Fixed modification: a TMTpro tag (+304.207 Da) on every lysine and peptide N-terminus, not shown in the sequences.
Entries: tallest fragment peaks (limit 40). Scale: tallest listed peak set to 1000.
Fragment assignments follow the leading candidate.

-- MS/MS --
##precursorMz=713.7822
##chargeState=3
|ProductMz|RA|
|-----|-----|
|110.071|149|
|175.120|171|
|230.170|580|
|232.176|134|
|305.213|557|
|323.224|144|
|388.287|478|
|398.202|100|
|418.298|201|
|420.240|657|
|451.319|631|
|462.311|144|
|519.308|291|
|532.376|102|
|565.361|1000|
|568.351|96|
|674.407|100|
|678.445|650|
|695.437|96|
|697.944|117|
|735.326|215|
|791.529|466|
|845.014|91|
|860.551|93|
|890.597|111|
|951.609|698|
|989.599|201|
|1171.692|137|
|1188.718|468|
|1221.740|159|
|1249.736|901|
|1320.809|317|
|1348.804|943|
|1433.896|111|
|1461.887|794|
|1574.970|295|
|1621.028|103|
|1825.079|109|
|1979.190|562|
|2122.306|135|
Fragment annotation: 565.361 (y2) | 1348.804 (b7) | 1249.736 (b6) | 1461.887 (b8) | 951.609 (b3) | 420.240 (b1) | 678.445 (y3) | 451.319 (y1) | 305.213 (intact tag) | 1188.718 (y8) | 791.529 (y4) | 1320.809 (a7) | 1574.970 (b9) | 519.308 (b2) | 1221.740 (a6) | 1171.692 (y8-NH3) | 1433.896 (a8) | 890.597 (y5) | 1621.028 (y9) | 532.376 (int. VK) | 398.202 (int. PSNV) | 568.351 (b5++) | 860.551 (y10++) | 845.014 (b10++)
Suggested sequence: DVKPSNVLINK (prob. 0.99)
PTMs: only the fixed ones
Share of listed intensity explained: 73%
Bonds covered: 9 of 10
Source protein: Dual specificity mitogen-activated protein kinase kinase 3 (Map2k3, O09110)
Position in protein: 190-200
Organism: Mus musculus
Precursor neutral mass: 2138.325 Da

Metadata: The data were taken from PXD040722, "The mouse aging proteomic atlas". The sample was sourced from Mus musculus. Experimental condition: strain: C57BL/6J; genotype: wild type; mixed in run: ages 6, 15, 24 and 30 months. For digestion, trypsin was used. The instrument was Orbitrap Fusion Lumos.